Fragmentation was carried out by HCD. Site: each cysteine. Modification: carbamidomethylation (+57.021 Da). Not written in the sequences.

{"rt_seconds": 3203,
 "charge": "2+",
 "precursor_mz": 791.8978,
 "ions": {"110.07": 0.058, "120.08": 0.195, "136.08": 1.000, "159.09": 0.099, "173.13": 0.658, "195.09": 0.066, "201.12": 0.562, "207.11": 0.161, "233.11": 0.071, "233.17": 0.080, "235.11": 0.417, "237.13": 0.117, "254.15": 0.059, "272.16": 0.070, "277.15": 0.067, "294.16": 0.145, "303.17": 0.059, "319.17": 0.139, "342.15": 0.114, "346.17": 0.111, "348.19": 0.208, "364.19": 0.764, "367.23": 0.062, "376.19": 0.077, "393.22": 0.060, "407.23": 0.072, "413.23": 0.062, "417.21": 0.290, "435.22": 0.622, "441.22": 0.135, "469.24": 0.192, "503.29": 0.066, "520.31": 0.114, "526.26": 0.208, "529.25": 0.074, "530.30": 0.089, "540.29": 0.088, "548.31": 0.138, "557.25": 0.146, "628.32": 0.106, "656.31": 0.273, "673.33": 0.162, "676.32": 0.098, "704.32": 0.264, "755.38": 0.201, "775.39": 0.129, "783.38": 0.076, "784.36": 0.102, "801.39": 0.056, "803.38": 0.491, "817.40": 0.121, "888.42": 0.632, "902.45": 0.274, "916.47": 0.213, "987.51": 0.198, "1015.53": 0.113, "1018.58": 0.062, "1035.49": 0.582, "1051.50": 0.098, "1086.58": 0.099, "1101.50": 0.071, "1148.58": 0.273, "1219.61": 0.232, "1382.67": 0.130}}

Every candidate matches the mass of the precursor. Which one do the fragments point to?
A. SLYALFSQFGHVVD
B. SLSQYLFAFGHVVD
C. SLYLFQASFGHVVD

Answer: A

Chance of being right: 99%
Peak identities:
233.11  y2
469.24  y4
526.26  y5
673.33  y6
801.39  y7
888.42  y8
1035.49  y9
1148.58  y10
1219.61  y11
1382.67  y12
201.12  b2
364.19  b3
435.22  b4
548.31  b5
784.36  y7-NH3
346.17  b3-H2O
417.21  b4-H2O
530.30  b5-H2O
173.13  a2
407.23  a4
520.31  a5
783.38  parent-NH3^2
195.09  int. GH
207.11  int. YA-CO
235.11  int. YA
237.13  int. HV
277.15  int. LY
294.16  int. GHV
342.15  int. FGH
348.19  int. LYA
393.22  int. GHVV
441.22  int. FGHV
110.07  imm H
120.08  imm F
136.08  imm Y